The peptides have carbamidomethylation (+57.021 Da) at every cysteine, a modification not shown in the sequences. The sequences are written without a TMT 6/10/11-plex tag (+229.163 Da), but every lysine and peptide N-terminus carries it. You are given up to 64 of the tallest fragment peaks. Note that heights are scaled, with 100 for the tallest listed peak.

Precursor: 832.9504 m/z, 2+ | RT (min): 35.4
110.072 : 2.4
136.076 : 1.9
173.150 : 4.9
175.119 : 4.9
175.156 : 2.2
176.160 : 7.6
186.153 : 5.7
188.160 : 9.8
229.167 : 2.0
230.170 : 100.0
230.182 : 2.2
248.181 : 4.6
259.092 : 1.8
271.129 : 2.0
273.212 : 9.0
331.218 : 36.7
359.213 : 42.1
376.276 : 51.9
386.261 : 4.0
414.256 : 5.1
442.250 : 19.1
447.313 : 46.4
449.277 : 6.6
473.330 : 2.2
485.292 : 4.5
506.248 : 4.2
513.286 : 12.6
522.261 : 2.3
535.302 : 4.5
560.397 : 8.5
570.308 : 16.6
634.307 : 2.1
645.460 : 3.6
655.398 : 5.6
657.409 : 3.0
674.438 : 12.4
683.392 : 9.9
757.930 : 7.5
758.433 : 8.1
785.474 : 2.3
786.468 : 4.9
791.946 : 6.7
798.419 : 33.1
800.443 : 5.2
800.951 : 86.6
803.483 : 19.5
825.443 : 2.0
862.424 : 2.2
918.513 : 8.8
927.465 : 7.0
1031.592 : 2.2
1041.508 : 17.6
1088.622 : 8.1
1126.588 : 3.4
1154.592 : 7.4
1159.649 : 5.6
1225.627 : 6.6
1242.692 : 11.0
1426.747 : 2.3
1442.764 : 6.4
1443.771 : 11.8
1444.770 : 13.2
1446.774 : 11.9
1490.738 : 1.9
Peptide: EM[Oxidation]AGLDENIAK, 0.99
PTMs: oxidation on M2
Matched intensity: 76%
Bond coverage: 10 of 10
Precursor neutral mass: 1663.886 Da
Termini: one end was not made by the enzyme
Order taken from the database: none
Annotated peaks:
110.072 : 2.4 unknown
136.076 : 1.9 unknown
173.150 : 4.9 unknown
175.119 : 4.9 unknown
175.156 : 2.2 unknown
176.160 : 7.6 unknown
186.153 : 5.7 unknown
188.160 : 9.8 unknown
229.167 : 2.0 unknown
230.170 : 100.0 intact tag
230.182 : 2.2 unknown
248.181 : 4.6 unknown
259.092 : 1.8 unknown
271.129 : 2.0 unknown
273.212 : 9.0 unknown
331.218 : 36.7 a1
359.213 : 42.1 b1
376.276 : 51.9 y1
386.261 : 4.0 unknown
414.256 : 5.1 unknown
442.250 : 19.1 b2-CH4SO
447.313 : 46.4 y2
449.277 : 6.6 unknown
473.330 : 2.2 unknown
485.292 : 4.5 unknown
506.248 : 4.2 b2
513.286 : 12.6 b3-CH4SO
522.261 : 2.3 unknown
535.302 : 4.5 unknown
560.397 : 8.5 y3
570.308 : 16.6 b4-CH4SO
634.307 : 2.1 b4
645.460 : 3.6 unknown
655.398 : 5.6 unknown
657.409 : 3.0 y4-NH3
674.438 : 12.4 y4
683.392 : 9.9 b5-CH4SO
757.930 : 7.5 unknown
758.433 : 8.1 unknown
785.474 : 2.3 y5-H2O
786.468 : 4.9 unknown
791.946 : 6.7 unknown
798.419 : 33.1 b6-CH4SO
800.443 : 5.2 unknown
800.951 : 86.6 p-CH4SO(2+)
803.483 : 19.5 y5
825.443 : 2.0 unknown
862.424 : 2.2 b6
918.513 : 8.8 y6
927.465 : 7.0 b7-CH4SO
1031.592 : 2.2 y7
1041.508 : 17.6 b8-CH4SO
1088.622 : 8.1 y8
1126.588 : 3.4 unknown
1154.592 : 7.4 b9-CH4SO
1159.649 : 5.6 y9
1225.627 : 6.6 b10-CH4SO
1242.692 : 11.0 y10-CH4SO
1426.747 : 2.3 unknown
1442.764 : 6.4 unknown
1443.771 : 11.8 unknown
1444.770 : 13.2 unknown
1446.774 : 11.9 unknown
1490.738 : 1.9 unknown

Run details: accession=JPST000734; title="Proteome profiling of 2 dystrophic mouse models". The sample was obtained from Mus musculus. The sample: strain: C57BL/6 background; material: tibialis anterior muscle; health: mixed: healthy and Duchenne muscular dystrophy models; time: 80 weeks of age; multiplexed genotypes: wild type, mdx, mdx52 (3 mice each); fraction: IEF fraction 24. The proteins were cleaved with trypsin. Tandem mass spectra were obtained on Q Exactive by means of HCD fragmentation.